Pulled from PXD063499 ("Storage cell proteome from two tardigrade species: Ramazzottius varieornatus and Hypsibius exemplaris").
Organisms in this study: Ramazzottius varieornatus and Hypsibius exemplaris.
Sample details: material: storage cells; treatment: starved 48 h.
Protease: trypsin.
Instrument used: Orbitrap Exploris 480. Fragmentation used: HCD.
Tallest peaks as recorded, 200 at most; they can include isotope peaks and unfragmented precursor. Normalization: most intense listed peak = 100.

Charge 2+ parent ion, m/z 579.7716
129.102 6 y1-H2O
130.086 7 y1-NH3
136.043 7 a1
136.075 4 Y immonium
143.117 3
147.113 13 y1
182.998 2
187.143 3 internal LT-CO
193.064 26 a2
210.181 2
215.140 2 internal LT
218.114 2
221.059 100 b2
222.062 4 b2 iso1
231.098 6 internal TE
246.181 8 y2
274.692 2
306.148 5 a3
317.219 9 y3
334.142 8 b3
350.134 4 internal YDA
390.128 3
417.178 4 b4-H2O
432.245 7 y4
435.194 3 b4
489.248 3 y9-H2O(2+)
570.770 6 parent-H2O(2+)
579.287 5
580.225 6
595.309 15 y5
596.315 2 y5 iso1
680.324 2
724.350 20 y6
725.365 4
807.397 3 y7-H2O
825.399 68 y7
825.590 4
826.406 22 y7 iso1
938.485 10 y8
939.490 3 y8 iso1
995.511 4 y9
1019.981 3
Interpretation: M[+31.9898]GLTEYDAVK
Est. probability: 90%
PTMs: dioxidation on M1 | Monoisotopic mass: 1157.5274 Da | Error: +1.0 ppm | Backbone bonds with an ion: 9 of 9 | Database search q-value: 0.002 | Residues whose order the peaks leave open: none